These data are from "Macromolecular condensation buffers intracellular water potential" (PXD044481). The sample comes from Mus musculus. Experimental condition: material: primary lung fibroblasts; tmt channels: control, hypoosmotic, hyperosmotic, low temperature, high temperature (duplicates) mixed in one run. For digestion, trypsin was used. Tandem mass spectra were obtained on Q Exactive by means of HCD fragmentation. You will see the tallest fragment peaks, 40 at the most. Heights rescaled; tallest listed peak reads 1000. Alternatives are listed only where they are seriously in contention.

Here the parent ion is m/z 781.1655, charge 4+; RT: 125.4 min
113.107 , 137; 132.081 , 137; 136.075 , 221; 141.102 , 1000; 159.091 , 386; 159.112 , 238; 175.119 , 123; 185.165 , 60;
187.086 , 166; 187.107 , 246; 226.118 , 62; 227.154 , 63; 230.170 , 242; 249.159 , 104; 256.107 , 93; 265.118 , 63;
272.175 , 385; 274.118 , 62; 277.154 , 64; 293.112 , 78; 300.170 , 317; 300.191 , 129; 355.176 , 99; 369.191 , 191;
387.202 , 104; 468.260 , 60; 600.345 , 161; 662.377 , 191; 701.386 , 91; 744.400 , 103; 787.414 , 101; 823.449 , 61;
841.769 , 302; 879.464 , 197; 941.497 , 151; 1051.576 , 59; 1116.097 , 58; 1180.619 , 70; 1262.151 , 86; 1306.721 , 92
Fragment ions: 136.075 [imm. Y], 159.091 [imm. W], 159.112 [SV-CO internal], 175.119 [y1], 187.107 [SV internal], 226.118 [PQ internal], 230.170 [whole tag], 249.159 [IY-CO internal], 256.107 [WS-H2O internal], 265.118 [YE-CO internal], 272.175 [a2], 274.118 [WS internal], 277.154 [IY internal], 293.112 [YE internal], 300.170 [b2], 300.191 [SVI internal], 369.191 [b3-H2O], 387.202 [b3], 468.260 [b4-H2O], 600.345 [y6], 662.377 [y12^2], 701.386 [y16^3], 744.400 [y17^3], 787.414 [y18^3], 841.769 [y19^3], 879.464 [y20^3], 941.497 [y22^3], 1051.576 [y16^2], 1116.097 [y17^2], 1180.619 [y18^2], 1262.151 [y19^2], 1306.721 [y12-NH3]
Potential peptides:
1. IWSVIYEENC[+57.0215]FK[+229.1629]PQTIQRPLASGR (prob. 90%)
Modified residues: carbamidomethylation on C10 and a TMT 6/10/11-plex tag on K12
Matched intensity: 74%
Source protein: ERO1-like protein alpha (Ero1a, Q8R180)
Organism: Mus musculus
Measured neutral mass: 3120.633 Da
Order not shown by the fragments: I1-W2, N9-K12, P13-R18, P19-G23